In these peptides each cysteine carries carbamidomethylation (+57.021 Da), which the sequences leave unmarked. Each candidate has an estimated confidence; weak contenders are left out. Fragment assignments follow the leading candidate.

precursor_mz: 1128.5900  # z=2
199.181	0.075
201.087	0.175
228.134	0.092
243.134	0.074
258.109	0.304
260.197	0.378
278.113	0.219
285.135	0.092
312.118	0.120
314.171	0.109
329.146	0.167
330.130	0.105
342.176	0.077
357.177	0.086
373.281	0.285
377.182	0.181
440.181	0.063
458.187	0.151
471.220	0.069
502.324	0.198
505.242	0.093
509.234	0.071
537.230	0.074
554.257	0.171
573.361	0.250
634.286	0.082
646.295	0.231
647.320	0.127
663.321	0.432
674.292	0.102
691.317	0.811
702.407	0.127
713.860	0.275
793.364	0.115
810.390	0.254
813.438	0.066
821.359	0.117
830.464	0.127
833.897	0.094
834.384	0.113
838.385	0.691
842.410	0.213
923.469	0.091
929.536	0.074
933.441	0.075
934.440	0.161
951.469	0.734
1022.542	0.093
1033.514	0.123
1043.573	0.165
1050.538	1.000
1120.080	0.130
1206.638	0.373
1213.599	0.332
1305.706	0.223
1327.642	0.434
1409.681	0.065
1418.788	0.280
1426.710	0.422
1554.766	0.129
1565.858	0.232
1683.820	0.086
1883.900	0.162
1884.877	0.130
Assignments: 260.20 -> y2, 373.28 -> y3, 502.32 -> y4, 573.36 -> y5, 702.41 -> y6, 830.46 -> y7, 929.54 -> y8, 1043.57 -> y9, 1206.64 -> y10, 1305.71 -> y11, 1418.79 -> y12, 1565.86 -> y13, 554.26 -> b5, 691.32 -> b6, 838.39 -> b7, 951.47 -> b8, 1050.54 -> b9, 1213.60 -> b10, 1327.64 -> b11, 1426.71 -> b12, 713.86 -> b12^2+, 1554.77 -> b13, 1683.82 -> b14, 842.41 -> b14^2+, 1883.90 -> b16, 813.44 -> y7-17, 537.23 -> b5-17, 674.29 -> b6-17, 821.36 -> b7-17, 934.44 -> b8-17, 1033.51 -> b9-17, 1409.68 -> b12-17, 833.90 -> b14-17^2+, 663.32 -> a6, 810.39 -> a7, 923.47 -> a8, 1022.54 -> a9, 1120.08 -> p-17^2+, 201.09 -> internal EA, 228.13 -> internal VQ, 243.13 -> internal EL, 258.11 -> internal QE, 278.11 -> internal YN, 285.14 -> internal HF, 312.12 -> internal EAE-18, 314.17 -> internal AEL, 329.15 -> internal QEA, 330.13 -> internal EAE, 342.18 -> internal NVQ, 357.18 -> internal VQE, 377.18 -> internal VYN, 458.19 -> internal QEAE, 471.22 -> internal NVQE, 505.24 -> internal YNVQ
Peptide: (-17.03)-QLTNNHFLVYNVQEAELIK [very high]
Calculated monoisotopic mass: 2255.1586 Da
Precursor error: +3.0 ppm
Explained intensity: 92%
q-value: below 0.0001
Neutral mass: 2255.165 Da
Residues whose order the peaks leave open: Q1-N5, I18-K19

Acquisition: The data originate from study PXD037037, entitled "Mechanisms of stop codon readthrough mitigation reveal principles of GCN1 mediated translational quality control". Species in the dataset: Caenorhabditis elegans and Homo sapiens. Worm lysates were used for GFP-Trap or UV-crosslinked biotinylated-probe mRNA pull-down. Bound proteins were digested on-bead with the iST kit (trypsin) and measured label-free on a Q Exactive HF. The protease here was trypsin. Instrument: Q Exactive HF, HCD.